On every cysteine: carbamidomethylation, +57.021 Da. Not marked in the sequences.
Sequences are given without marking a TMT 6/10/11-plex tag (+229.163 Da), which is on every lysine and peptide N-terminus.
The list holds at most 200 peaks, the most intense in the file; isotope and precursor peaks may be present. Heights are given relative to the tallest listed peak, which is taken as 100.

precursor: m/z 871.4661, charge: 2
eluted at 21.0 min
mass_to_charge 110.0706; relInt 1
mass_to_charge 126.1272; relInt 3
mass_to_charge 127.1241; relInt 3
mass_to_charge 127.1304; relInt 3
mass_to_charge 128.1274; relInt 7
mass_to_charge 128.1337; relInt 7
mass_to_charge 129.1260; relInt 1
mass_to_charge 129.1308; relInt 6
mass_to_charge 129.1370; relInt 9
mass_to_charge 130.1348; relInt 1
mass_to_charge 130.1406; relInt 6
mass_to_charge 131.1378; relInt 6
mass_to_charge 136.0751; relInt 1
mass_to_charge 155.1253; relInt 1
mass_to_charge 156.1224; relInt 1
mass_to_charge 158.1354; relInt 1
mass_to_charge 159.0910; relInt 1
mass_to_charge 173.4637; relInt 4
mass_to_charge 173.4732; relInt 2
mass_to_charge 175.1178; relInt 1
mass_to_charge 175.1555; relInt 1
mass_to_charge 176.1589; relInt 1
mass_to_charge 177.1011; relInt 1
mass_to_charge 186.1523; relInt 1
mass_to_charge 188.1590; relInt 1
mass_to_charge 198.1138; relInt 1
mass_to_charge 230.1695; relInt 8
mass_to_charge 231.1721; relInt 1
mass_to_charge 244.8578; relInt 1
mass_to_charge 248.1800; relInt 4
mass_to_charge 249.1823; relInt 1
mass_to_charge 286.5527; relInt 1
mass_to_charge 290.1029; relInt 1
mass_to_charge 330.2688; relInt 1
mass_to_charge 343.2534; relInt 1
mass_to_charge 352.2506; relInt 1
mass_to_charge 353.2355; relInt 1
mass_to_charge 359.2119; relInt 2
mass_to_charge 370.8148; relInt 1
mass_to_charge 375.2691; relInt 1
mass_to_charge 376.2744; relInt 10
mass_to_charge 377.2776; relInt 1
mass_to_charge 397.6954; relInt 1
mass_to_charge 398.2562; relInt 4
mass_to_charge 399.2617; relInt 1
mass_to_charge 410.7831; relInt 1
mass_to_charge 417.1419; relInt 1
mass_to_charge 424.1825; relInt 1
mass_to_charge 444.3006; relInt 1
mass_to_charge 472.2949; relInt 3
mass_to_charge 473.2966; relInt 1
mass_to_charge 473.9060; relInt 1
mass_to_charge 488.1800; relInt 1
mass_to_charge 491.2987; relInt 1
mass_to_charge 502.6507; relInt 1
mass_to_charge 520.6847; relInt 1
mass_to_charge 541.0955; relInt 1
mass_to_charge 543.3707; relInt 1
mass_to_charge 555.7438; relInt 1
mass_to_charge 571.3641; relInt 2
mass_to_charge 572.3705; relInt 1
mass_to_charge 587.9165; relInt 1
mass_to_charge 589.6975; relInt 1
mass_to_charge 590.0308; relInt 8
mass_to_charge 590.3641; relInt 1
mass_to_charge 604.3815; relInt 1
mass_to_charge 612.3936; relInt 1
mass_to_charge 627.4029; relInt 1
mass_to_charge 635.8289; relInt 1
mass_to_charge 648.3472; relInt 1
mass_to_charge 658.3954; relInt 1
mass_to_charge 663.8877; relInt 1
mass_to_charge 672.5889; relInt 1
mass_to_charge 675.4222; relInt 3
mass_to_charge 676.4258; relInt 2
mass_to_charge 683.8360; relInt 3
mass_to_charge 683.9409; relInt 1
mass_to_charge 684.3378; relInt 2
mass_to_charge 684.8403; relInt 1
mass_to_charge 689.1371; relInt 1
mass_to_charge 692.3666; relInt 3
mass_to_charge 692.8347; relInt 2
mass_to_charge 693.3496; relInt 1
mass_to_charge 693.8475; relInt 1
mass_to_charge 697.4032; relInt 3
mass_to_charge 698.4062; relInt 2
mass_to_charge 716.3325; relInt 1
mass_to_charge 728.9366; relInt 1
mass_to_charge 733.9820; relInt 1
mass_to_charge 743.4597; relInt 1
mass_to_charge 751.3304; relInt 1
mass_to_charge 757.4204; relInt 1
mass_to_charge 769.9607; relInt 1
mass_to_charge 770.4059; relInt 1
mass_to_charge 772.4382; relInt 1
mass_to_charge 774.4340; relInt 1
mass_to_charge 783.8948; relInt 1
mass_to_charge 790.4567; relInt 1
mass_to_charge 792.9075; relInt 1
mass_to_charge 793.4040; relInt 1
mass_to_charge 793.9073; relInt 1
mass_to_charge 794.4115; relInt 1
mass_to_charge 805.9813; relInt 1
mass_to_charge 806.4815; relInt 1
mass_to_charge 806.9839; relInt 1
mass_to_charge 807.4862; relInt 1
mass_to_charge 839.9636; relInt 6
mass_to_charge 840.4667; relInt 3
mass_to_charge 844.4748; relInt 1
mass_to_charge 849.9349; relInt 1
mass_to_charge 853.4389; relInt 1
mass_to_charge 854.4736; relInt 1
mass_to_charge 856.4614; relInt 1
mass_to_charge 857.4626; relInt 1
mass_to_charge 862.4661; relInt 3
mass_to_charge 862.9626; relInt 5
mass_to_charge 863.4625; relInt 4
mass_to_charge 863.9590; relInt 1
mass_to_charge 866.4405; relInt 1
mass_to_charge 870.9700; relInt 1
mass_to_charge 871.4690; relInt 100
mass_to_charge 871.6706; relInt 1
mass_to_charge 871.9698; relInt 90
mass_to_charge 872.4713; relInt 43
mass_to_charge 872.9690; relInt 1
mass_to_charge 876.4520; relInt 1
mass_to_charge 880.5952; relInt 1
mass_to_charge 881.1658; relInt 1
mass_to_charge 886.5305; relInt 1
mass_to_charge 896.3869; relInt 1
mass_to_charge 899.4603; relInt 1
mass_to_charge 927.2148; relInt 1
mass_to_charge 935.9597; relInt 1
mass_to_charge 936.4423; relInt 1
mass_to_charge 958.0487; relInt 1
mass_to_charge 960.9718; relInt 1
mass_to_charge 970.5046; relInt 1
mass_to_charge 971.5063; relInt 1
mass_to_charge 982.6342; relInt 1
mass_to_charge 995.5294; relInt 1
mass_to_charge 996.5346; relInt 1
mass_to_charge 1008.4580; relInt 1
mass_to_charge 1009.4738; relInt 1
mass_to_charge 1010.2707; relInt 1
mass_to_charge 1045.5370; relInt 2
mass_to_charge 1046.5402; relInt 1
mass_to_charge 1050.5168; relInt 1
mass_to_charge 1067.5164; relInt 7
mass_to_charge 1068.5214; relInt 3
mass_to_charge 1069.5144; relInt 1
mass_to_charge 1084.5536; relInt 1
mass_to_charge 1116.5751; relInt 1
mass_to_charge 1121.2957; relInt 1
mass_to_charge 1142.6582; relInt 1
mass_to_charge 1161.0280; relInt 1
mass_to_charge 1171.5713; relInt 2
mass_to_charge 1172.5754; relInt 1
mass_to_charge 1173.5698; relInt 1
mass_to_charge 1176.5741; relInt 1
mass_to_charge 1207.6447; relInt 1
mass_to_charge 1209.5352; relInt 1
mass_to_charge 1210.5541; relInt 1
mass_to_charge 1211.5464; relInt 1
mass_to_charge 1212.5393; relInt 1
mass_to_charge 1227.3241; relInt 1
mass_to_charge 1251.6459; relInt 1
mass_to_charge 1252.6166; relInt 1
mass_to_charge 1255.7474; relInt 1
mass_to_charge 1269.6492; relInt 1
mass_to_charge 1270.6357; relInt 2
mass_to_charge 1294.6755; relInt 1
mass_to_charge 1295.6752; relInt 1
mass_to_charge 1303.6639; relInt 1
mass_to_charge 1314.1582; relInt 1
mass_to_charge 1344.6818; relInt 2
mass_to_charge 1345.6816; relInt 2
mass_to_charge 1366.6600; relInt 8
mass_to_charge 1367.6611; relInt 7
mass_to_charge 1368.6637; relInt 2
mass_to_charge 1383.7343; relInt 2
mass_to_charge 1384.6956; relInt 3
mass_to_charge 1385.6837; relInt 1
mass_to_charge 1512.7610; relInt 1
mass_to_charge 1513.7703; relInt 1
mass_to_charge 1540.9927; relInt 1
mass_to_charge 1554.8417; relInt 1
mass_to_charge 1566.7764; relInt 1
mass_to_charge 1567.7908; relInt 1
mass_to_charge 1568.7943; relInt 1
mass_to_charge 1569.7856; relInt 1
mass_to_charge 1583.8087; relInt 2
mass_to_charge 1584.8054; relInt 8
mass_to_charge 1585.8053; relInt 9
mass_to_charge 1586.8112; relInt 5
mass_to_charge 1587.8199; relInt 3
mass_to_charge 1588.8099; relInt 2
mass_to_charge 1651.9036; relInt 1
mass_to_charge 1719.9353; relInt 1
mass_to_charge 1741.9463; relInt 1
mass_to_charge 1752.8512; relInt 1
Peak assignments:
376.2744 y1 +K
491.2987 y2 +D
604.3815 y3 +L
675.4222 y4 +A
899.4603 y6 +SD[Cation:Na]
970.5046 y7 +A
1084.5536 y8 +N
1171.5713 y9 +S
1270.6357 y10 +V
635.8289 y10++
1383.7343 y11 +L
692.3666 y11++
359.2119 b1 +E
472.2949 b2 +L
571.3641 b3 +V
658.3954 b4 +S
772.4382 b5 +N
1067.5164 b8 +ASD[Cation:Na]
1251.6459 b10 +AL
1366.6600 b11 +D
1252.6166 y10-H2O
444.3006 a2
543.3707 a3
862.4661 precursor-H2O++
862.9626 precursor-NH3++
871.4690 precursor++
230.1695 whole tag
126.1272 tag reporter
127.1241 tag reporter
127.1304 tag reporter
128.1274 tag reporter
128.1337 tag reporter
129.1260 tag reporter
129.1308 tag reporter
129.1370 tag reporter
130.1348 tag reporter
130.1406 tag reporter
131.1378 tag reporter
231.1721 whole tag isotope
377.2776 y1 isotope
473.2966 b2 isotope
572.3705 b3 isotope
676.4258 y4 isotope
863.4625 precursor-NH3++ isotope
863.9590 precursor-NH3++ 2nd isotope
871.9698 precursor++ isotope
872.4713 precursor++ 2nd isotope
872.9690 precursor++ 3rd isotope
971.5063 y7 isotope
1068.5214 b8 isotope
1172.5754 y9 isotope
1173.5698 y9 2nd isotope
1367.6611 b11 isotope
1368.6637 b11 2nd isotope
Top hit: ELVSNASDALDK + a sodium ion in place of a proton (+21.982 Da) (site open)
Confidence: high, 90%
Not ruled out: none close

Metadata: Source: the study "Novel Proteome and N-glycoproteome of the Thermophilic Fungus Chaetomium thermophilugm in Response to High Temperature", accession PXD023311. Sample from Thermochaetoides thermophila. Sample details: strain: CGMCC 3.17990; material: mycelium; medium: CCM medium; time: 3 days growth; temperature: 30, 50 and 55 °C mixed in one TMT set; fraction: 10. The peptides result from digestion with trypsin. Mass spectrometer Q Exactive Plus, fragmentation HCD.